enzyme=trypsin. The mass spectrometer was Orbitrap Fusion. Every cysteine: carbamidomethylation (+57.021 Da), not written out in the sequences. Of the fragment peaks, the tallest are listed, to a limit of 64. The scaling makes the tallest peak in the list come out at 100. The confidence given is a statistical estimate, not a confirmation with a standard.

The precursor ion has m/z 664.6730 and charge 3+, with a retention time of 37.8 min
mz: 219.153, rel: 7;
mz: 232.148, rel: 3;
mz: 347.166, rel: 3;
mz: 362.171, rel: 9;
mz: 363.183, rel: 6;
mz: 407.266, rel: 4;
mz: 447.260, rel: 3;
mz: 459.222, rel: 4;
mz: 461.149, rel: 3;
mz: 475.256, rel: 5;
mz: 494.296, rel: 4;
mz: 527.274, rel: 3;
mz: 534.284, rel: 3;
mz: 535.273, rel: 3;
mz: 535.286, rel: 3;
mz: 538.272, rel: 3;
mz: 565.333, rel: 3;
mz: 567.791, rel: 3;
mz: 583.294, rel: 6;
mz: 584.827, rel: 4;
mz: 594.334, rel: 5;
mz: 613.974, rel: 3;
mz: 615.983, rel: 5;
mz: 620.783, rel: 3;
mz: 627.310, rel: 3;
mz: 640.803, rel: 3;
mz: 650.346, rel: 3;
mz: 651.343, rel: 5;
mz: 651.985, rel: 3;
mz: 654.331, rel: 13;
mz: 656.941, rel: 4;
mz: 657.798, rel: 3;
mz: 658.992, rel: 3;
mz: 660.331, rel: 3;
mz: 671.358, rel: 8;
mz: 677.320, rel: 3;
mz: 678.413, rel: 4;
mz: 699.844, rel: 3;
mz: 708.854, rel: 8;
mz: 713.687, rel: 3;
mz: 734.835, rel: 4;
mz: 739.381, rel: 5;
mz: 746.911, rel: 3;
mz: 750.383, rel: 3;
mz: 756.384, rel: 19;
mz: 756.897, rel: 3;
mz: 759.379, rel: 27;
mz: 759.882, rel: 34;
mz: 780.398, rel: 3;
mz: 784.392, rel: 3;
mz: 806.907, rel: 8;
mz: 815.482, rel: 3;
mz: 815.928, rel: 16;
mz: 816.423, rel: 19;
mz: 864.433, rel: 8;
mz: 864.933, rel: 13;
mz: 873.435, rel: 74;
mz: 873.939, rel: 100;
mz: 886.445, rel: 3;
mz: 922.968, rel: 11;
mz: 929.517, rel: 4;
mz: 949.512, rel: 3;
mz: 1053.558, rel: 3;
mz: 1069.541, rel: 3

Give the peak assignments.
407.27	y3+ +FLK
494.30	y4+ +S
565.33	y5+ +A
678.41	y6+ +L
815.48	y7+ +H
929.52	y8+ +N
651.34	y11++ +DEK
708.85	y12++ +D
759.38	y13++ +T
815.93	y14++ +L
873.44	y15++ +D
922.97	y16++ +V
362.17	b3+ +FVD
475.26	b4+ +L
657.80	b11++
584.83	y10-H2O++
699.84	y12-H2O++
750.38	y13-H2O++
806.91	y14-H2O++
864.43	y15-H2O++
864.93	y15-NH3++
447.26	a4+
658.99	p-NH3+++
461.15	int. TDDE
759.88	y13++ 13C
816.42	y14++ 13C
873.94	y15++ 13C

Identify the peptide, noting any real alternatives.
FVDLTDDEKNHLASFLK (0.99)

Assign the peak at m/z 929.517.
At m/z 929.517: y8+, corresponding to the last 8 residues (NHLASFLK), charge 1+.

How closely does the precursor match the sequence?
The error is -1.4 ppm, given a calculated m/z of 664.6739.

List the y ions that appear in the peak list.
y3, y4, y5, y6, y7, y8, y11, y12, y13, y14, y15 and y16.

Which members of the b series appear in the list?
b3, b4 and b11.